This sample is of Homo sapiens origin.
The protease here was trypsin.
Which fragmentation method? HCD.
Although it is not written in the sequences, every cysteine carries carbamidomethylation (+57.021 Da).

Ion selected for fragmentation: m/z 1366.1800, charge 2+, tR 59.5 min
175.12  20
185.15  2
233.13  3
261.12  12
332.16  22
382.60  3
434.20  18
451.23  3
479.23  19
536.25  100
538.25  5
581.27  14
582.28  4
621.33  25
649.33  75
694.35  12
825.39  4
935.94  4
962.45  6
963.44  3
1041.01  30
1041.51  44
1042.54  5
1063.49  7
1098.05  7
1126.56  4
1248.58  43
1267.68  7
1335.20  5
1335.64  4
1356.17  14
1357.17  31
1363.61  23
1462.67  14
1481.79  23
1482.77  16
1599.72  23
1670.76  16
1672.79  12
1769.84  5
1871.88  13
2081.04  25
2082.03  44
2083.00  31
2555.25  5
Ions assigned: 175.12 y1; 434.20 y4; 581.27 y5; 694.35 y6; 825.39 y7; 962.45 y8; 1063.49 y9; 1248.58 y11; 1363.61 y12; 1462.67 y13; 1599.72 y14; 1670.76 y15; 1769.84 y16; 935.94 y17(2+); 2081.04 y19; 1041.01 y19(2+); 1357.17 p-H2O(2+); 1041.51 y19(2+) iso1; 2082.03 y19 iso1
Potential peptides:
#1 [+42.0106]-YGAFGLPITVAHVDGQTHMLFGSDR	90%
Modified residues: acetylation on the N-terminus; Chemical formula: C123H183N33O36S; Theoretical neutral mass: 2730.3224 Da; Error: +8.4 ppm; Share of listed intensity explained: 48%; Backbone bonds with an ion: 15 of 24; Protein: Glutathione S-transferase kappa 1 (GSTK1, Q9Y2Q3); Residues: 178-202; Taxon: Homo sapiens; Neutral mass: 2730.345 Da; Order taken from the database: Y1-L6, P7-I8, G15-Q16, G22-D24